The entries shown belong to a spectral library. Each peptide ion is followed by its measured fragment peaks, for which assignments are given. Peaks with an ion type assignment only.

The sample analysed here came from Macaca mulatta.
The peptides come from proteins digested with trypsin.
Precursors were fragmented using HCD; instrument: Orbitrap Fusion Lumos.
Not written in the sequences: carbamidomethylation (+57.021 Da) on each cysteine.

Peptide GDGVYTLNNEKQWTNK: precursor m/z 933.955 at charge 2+
159.092 0.15 <immonium W>
173.056 0.16 <b2>
230.077 0.69 <b3>
237.124 0.13 <YT-CO internal>
244.129 0.25 <y2-NH3>
247.108 0.09 <YT-H2O internal>
261.155 0.68 <y2>
265.120 0.24 <YT internal>
301.151 0.92 <a4>
311.133 0.12 <b4-H2O>
320.162 0.09 <GVY internal>
329.146 0.62 <b4>
358.135 0.12 <NNE internal>
362.204 0.68 <y3>
464.214 0.29 <a5>
492.213 0.14 <b5>
548.283 0.67 <y4>
575.246 0.20 <b6-H2O>
593.259 0.12 <b6>
637.829 0.11 <y10 2+>
638.329 0.11 <y10 2+ isotope>
658.334 0.10 <y5-H2O>
659.316 0.21 <y5-NH3>
660.308 0.09 <b12 2+>
676.342 0.39 <y5>
688.348 0.40 <y11 2+>
769.883 0.31 <y12 2+>
804.438 0.43 <y6>
1030.504 0.10 <y8-NH3>
1047.518 0.42 <y8>
1144.536 0.36 <y9-NH3>
1161.564 1.00 <y9>
1257.631 0.29 <y10-NH3>
1274.647 0.71 <y10>
1319.621 0.23 <b12>
1358.668 0.34 <y11-NH3>
1375.693 0.80 <y11>
1505.708 0.16 <b13>
1521.739 0.29 <y12-NH3>
1538.759 0.60 <y12>
Assignment confidence: high

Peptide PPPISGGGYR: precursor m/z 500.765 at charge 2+
136.075 0.01 <immonium Y>
158.092 0.01 <y1-NH3>
167.117 0.07 <a2>
175.119 0.03 <y1>
183.149 0.13 <PI-CO internal>
195.112 0.08 <b2>
211.144 0.05 <PI internal>
308.196 0.02 <PPI internal>
394.706 0.01 <y8-H2O 2+>
403.712 0.20 <y8 2+>
443.232 0.01 <y9-H2O 2+>
452.239 1.00 <y9 2+>
509.247 0.05 <y5>
596.280 0.34 <y6>
709.364 0.11 <y7>
788.408 0.01 <y8-H2O>
806.417 0.72 <y8>
903.471 0.18 <y9>
Assignment confidence: high